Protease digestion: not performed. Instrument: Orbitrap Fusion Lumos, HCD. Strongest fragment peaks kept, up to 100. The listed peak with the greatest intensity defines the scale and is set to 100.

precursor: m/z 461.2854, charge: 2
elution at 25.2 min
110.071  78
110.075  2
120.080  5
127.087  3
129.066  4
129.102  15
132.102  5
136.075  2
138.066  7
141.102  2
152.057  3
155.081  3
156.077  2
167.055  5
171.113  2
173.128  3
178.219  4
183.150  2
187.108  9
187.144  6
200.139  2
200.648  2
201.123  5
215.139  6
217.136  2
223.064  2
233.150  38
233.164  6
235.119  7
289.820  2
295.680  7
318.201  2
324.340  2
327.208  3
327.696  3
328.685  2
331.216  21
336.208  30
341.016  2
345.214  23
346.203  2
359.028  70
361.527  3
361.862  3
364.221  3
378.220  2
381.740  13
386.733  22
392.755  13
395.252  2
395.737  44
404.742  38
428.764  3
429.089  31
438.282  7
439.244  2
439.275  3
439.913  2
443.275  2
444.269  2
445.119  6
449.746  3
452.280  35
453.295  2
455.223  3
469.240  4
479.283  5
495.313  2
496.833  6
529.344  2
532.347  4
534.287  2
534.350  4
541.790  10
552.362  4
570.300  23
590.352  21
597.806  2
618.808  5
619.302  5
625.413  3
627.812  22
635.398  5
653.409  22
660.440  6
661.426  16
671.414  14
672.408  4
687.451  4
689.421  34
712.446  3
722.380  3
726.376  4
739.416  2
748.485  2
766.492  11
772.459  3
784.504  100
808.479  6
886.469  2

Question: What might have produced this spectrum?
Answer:
- HPRAKVTL (98%)

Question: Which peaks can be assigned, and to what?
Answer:
ion	m/z
Imm-H	110.071
y1	132.102
int VT-CO	173.128
int AK	200.139
int VT	201.123
y2-H2O	215.139
y2	233.150
b2	235.119
b5^2+	295.680
b6-H2O^2+	336.208
b6^2+	345.214
b7-H2O^2+	386.733
y7^2+	392.755
b7^2+	395.737
precursor-H2O^2+	452.280
int PRAK	453.295
int PRAKV	552.362
b5	590.352
int PRAKVT	653.409
a6	661.426
b6-H2O	671.414
y6	687.451
b6	689.421
y7-H2O	766.492
b7-H2O	772.459
y7	784.504

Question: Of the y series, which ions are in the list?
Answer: y1, y2, y6 and y7.

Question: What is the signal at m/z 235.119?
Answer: The m/z 235.119 peak is b2, meaning the first 2 residues (HP), charge 1+.